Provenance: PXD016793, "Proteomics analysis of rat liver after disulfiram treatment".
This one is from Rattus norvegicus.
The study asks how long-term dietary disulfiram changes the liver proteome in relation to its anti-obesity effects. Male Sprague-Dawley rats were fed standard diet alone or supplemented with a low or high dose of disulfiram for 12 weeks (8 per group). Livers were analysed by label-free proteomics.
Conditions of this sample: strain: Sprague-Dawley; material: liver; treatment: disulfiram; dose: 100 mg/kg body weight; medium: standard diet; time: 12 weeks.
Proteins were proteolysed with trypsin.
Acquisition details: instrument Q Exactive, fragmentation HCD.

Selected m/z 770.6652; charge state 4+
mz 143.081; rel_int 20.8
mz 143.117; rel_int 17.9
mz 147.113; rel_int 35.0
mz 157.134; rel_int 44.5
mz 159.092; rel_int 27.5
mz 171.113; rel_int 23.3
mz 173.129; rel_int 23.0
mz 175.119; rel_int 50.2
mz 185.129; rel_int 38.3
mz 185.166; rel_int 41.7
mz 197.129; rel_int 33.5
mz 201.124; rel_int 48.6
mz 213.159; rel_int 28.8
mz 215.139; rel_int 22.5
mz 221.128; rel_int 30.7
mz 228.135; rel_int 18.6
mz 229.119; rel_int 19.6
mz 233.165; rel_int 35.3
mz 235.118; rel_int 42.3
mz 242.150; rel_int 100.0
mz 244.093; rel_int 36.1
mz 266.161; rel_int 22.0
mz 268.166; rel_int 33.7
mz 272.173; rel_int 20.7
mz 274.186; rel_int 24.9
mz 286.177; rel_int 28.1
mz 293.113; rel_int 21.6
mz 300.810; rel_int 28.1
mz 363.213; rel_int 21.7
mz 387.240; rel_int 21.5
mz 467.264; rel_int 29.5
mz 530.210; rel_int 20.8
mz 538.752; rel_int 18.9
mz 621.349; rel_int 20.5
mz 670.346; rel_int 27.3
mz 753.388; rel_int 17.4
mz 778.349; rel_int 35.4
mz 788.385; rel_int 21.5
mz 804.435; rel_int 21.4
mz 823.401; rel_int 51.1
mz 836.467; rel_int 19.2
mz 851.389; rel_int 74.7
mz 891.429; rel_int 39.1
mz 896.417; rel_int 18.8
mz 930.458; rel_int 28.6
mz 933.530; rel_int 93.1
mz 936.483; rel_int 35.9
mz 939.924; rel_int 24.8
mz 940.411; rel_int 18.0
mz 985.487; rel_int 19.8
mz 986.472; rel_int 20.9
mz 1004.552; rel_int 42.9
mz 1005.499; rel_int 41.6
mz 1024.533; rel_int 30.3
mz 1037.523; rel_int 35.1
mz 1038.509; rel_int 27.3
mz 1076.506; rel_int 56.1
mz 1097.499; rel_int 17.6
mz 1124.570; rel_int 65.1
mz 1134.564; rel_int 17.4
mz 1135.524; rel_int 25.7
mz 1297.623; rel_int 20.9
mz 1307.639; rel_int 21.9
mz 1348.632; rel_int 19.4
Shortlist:
* AAVLWEPHKPFTIEDIEVAPPKAHEVR: 0.90
PTMs: none
Theoretical neutral mass: 3078.6291 Da
Precursor error: +0.8 ppm
Intensity explained: 26%
Bonds covered: 9 of 26
Stretches of unproven order: L4-E6, P7-K9, P10-V18, P21-E25
Fragment ions:
ion	m/z
b2	143.081
immonium W	159.092
y1	175.119
b3	242.150
int(VAP)	268.166
y2	274.186
int(PHK)	363.213
y8^2	467.264
b6	670.346
y7	836.467
y8	933.530
y9	1004.552
y18^2	1024.533